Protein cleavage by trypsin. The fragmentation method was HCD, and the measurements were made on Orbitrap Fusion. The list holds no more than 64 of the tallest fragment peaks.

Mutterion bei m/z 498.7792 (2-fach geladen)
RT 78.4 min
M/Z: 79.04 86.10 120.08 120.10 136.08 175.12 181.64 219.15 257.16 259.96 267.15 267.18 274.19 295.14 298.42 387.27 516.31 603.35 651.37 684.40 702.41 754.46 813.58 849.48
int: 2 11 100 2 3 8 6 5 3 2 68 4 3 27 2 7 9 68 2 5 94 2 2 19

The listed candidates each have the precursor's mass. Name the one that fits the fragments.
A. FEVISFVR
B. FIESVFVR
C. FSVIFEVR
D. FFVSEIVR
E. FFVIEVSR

FFVSEIVR, option D. Looking at matched b and y ions, we get 3 for A, 3 for B, 3 for C, 8 for D and 5 for E.

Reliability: 99%
Ions assigned: imm L/I 86.10, imm F 120.08, y1 175.12, y2-NH3 257.16, a2 267.15, y2 274.19, b2 295.14, y3 387.27, y4 516.31, y5 603.35, y6-H2O 684.40, y6 702.41, y7 849.48